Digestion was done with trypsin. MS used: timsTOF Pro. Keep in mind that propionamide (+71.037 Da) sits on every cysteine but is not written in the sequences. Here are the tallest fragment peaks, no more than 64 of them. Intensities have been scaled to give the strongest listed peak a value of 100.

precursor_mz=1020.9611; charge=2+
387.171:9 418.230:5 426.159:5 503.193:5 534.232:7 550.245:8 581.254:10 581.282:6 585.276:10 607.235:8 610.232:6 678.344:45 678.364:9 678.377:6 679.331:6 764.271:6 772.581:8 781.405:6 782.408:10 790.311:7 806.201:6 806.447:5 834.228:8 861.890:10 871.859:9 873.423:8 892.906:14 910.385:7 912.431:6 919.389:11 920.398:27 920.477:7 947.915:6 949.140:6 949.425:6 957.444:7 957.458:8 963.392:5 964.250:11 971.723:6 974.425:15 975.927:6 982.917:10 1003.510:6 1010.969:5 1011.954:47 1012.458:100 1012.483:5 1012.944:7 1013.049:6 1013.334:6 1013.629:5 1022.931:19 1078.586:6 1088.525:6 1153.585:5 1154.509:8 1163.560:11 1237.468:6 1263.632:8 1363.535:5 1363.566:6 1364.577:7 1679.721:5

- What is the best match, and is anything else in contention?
  #1 EQADYCVSHMKPYVDGK	0.99

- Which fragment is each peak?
  418.230 y4
426.159 b4-H2O
581.282 y5
607.235 b5
678.344 y6
806.447 y7
861.890 b14++
910.385 b15-H2O++
919.389 b15++
947.915 b16++
1011.954 precursor-H2O++
1012.458 precursor-NH3++
1363.566 b11
1364.577 b11 iso1

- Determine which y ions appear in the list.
  y4, y5, y6 and y7.

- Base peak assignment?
  The peak at m/z 1012.458 is the ion precursor-NH3++, which here means the whole peptide after loss of ammonia.

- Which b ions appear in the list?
  b5, b11, b14, b15 and b16.

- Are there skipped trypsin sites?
  It has none.